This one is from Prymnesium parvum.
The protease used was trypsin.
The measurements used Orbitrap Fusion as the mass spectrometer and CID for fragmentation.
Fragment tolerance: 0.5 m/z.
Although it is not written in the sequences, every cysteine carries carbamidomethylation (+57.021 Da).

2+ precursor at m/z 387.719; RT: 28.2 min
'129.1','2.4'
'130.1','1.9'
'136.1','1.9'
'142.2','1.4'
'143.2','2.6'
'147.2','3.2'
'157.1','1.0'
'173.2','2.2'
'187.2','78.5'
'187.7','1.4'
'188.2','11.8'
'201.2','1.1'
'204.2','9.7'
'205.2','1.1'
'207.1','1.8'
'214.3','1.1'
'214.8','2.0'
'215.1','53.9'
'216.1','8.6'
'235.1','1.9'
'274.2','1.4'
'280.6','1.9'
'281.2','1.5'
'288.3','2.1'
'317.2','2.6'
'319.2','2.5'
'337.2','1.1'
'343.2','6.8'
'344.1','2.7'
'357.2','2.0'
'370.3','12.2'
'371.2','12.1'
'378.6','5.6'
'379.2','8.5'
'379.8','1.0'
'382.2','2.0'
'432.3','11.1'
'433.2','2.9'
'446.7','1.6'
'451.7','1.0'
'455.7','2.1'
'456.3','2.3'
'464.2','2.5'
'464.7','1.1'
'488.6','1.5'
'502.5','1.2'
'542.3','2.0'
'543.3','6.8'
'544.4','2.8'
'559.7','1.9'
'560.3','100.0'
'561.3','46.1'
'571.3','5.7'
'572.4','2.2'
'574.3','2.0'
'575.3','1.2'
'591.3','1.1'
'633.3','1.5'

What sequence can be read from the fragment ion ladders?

With a charge of 2+, the precursor at m/z 387.719 amounts to 773.423 Da as a neutral molecule.

y series, C-terminal residue first, counted from water plus a proton (19.018):
y1 147.2: +128.2 = K/Q
y2 204.2: +57.0 = G
y3 319.2: +115.0 = D
y4 432.3: +113.1 = L/I
y5 560.3: +128.0 = K/Q
Delta mass, final y ion to intact peptide (MH+): 214.1 = a gap that could be D + V, or L/I + T

b series, N-terminal residue first, counted from a proton (1.007):
b2 215.1: +214.1 = a gap that could be D + V, or L/I + T
b3 343.2: +128.1 = K/Q
b4 456.3: +113.1 = L/I
b5 571.3: +115.0 = D
End of the b ladder to MH+ - H2O: 185.1 = a gap that could be A + N, or G + K/Q

So far the sequence reads (214.1 Da)(K/Q)LDG(K/Q), with masses in place of the unread parts. I and L are not distinguished.

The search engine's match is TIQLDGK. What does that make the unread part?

- TI: calculated 214.132, observed 214.1
Whole peptide: calculated 773.428 Da, measured 773.423.

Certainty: 0.99
Peak assignments:
y1-H2O 129.1
y1 147.2
a2 187.2
y2 204.2
b2 215.1
y3 319.2
b3 343.2
y4 432.3
y4 iso1 433.2
b4 456.3
y5 560.3
y5 iso1 561.3
b5 571.3
b5 iso1 572.4